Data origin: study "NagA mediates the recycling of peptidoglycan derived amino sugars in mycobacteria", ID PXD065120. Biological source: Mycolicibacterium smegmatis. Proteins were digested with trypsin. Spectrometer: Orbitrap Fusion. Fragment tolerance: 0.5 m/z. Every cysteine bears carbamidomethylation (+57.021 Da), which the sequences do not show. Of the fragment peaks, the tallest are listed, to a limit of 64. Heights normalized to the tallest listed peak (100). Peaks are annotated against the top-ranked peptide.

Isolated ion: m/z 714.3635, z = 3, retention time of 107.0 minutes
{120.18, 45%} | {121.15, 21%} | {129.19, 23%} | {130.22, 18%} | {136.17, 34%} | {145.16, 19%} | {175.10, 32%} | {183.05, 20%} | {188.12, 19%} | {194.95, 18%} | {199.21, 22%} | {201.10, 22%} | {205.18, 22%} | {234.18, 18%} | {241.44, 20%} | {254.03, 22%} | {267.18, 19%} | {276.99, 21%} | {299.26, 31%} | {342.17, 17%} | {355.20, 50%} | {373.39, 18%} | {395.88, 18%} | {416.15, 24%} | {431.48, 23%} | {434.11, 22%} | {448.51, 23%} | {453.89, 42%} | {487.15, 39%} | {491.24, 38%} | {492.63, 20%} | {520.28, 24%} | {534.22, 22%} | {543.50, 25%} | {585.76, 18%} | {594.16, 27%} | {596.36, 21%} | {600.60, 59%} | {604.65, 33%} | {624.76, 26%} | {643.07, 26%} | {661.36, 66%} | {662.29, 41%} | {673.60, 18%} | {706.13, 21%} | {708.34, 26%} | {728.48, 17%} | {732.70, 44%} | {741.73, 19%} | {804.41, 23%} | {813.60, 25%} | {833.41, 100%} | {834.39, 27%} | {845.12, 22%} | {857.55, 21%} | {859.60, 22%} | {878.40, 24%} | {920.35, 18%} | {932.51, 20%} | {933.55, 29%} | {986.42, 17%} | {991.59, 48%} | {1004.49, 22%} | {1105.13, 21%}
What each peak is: y4 434.11, y5 +G 491.24, y7 +GL 661.36, y9 +TA 833.41, y10 +V 932.51, b9 920.35, b10 +A 991.59, b20++ 933.55, y1-H2O 129.19, b12-H2O++ 596.36, imm(F) 120.18, imm(Y) 136.17, y9 isotope 834.39
Rank 1: ETGLADYIGAFAVTAGLGSAEK (confidence 0.90)
Mods: none; Formula: C95H149N23O33; Calculated monoisotopic mass: 2140.0688 Da; Precursor error: -0.1 ppm; Bond coverage: 8 of 21; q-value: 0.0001; Organism: Mycolicibacterium smegmatis; Measured neutral mass: 2140.069 Da; Stretches of unproven order: E1-G9, F11-A12, T14-A15, G16-L17, S19-A20, E21-K22